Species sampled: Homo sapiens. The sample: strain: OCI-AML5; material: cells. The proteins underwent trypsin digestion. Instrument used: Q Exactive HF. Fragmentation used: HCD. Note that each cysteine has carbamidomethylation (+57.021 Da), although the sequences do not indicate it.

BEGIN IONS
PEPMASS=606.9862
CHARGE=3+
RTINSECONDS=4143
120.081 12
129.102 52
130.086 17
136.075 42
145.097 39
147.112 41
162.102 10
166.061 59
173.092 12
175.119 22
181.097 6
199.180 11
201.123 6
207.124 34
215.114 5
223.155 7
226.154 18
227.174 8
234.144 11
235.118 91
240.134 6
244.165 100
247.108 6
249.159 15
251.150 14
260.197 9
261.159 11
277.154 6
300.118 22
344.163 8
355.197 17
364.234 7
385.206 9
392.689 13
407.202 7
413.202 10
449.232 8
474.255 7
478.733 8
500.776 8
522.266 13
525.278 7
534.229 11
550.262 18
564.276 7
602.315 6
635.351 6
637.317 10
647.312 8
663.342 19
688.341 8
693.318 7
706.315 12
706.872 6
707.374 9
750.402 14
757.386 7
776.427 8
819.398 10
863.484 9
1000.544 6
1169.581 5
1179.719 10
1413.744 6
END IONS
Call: TAPHPSDIHLLYTEPK (prob. 99%)
Theoretical neutral mass: 1817.9312 Da; Precursor error: +3.1 ppm; Intensity explained: 53%; Bond coverage: 10 of 15; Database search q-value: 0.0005; Source protein: Aspartate--tRNA ligase, mitochondrial (DARS2, Q6PI48); Protein positions: 505-520; Measured neutral mass: 1817.937 Da; Peptide ends: one end was not made by the enzyme
Identified fragments: y1-H2O = 129.102, y1-NH3 = 130.086, imm. Y = 136.075, a2 = 145.097, y1 = 147.112, b2 = 173.092, y2-H2O = 226.154, y2 = 244.165, int(PSD) = 300.118, y3-H2O = 355.197, int(IHL) = 364.234, b4 = 407.202, int(PSDI) = 413.202, y4 = 474.255, b9++ = 478.733, y8++ = 500.776, int(PHPSD) = 534.229, int(PSDIH) = 550.262, y5 = 637.317, int(PHPSDI) = 647.312, int(PSDIHL) = 663.342, b7 = 706.315, y12++ = 706.872, y12++ iso1 = 707.374, y6 = 750.402, b8 = 819.398, y7 = 863.484, y8 = 1000.544